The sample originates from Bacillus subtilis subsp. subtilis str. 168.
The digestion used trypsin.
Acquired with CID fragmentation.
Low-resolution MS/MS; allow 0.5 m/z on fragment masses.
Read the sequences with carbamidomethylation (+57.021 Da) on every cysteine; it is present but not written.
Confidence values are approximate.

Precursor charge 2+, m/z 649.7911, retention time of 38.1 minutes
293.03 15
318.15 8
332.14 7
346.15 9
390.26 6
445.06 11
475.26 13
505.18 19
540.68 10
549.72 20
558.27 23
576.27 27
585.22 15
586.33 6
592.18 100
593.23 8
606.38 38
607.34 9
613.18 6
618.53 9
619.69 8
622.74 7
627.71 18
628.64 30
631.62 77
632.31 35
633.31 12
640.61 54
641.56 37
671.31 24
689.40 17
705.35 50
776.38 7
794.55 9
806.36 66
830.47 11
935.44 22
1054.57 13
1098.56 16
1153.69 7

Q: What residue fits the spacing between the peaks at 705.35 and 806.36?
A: Gap of 101.01 observed, consistent with residue mass 101.05 for threonine (T).

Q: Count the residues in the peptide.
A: 11 amino acid residues.

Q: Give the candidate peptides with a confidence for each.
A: EAYETLSDDQK 99%

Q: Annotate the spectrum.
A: 346.15: b3-H2O | 390.26: y3 | 475.26: b4-H2O | 505.18: y4 | 549.72: y9 2+ | 576.27: b5-H2O | 585.22: y10 2+ | 592.18: y5 | 593.23: y5 M+1 | 640.61: precursor-H2O 2+ | 689.40: b6-H2O | 705.35: y6 | 776.38: b7-H2O | 806.36: y7 | 935.44: y8 | 1098.56: y9

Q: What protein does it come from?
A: Chaperone protein DnaJ (dnaJ, P17631), residues 51 to 61.